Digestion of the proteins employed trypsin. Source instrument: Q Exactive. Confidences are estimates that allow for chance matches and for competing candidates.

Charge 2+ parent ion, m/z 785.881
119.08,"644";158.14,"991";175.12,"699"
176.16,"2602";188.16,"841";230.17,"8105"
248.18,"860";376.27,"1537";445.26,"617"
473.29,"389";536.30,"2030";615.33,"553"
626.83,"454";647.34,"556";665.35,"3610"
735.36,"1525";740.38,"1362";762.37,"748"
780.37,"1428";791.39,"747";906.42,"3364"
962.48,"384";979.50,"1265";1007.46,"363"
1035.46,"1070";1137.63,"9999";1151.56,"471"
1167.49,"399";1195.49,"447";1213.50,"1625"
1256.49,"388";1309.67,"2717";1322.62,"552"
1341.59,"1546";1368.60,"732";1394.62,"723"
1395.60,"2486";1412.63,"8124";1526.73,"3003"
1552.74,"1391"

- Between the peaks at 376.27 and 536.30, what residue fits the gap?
  The interval measures 160.03 and matches cysteine (C) with carbamidomethylation, residue mass 160.03.

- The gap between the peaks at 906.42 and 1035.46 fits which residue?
  Difference 129.04, in line with glutamate (E) (residue mass 129.04).

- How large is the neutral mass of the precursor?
  Mass (neutral) 1569.747 Da, computed as (m/z − 1.00728) × 2.

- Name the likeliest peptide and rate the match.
  TC[Carbamidomethyl]GDK[TMT6plex]DEC[Carbamidomethyl]K[TMT6plex], 0.99

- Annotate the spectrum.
  - 230.17: intact tag
- 376.27: y1
- 473.29: internal DK[TMT6plex]
- 536.30: y2
- 626.83: y6 2+
- 647.34: y3-H2O
- 665.35: y3
- 735.36: y8 2+
- 780.37: y4
- 791.39: b5
- 906.42: b6
- 1007.46: a7
- 1035.46: b7
- 1137.63: y5
- 1167.49: a8
- 1195.49: b8
- 1309.67: y7

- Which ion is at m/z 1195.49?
  Ion: b8. m/z: 1195.49. Corresponds to the first 8 residues (TCGDKDEC), charge 1+.

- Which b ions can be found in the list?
  b5, b6, b7 and b8.

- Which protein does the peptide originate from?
  EGF-like domain-containing protein (NEMVEDRAFT_v1g83388, A7RIX8), residues 38 to 46 (shared; other genes: 1).

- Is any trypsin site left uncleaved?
  Yes: after K5 (1 in all).